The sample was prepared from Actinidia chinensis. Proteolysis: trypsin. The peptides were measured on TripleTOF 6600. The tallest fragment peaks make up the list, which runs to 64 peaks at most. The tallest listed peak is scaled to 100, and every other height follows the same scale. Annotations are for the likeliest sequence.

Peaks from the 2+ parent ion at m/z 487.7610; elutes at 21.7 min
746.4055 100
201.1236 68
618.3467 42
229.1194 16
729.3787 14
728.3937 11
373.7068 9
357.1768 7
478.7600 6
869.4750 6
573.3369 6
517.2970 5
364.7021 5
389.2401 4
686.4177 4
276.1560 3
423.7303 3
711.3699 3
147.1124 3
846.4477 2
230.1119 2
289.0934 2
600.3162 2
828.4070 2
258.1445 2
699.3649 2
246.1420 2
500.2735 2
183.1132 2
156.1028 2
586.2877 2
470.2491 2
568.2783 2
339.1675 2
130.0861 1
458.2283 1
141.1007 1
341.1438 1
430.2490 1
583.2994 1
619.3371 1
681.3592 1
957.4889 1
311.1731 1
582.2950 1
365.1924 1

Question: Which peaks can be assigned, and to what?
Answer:
mz,ion
130.0861,y1-NH3
147.1124,y1
201.1236,a2
229.1194,b2
230.1119,QT internal
258.1445,y2-H2O
276.1560,y2
339.1675,b3-H2O
357.1768,b3
364.7021,y6-H2O++
365.1924,y6-NH3++
373.7068,y6++
389.2401,y3
430.2490,y7++
458.2283,b4
478.7600,parent-H2O++
500.2735,y4-NH3
517.2970,y4
568.2783,b5-H2O
586.2877,b5
618.3467,y5
681.3592,b6-H2O
699.3649,b6
728.3937,y6-H2O
729.3787,y6-NH3
746.4055,y6
828.4070,b7

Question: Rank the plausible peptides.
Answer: DIQTQLEK
Match confidence: 99%
Runners-up: none in contention

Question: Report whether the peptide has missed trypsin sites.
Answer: No site was missed.

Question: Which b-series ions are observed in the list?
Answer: b2, b3, b4, b5, b6 and b7.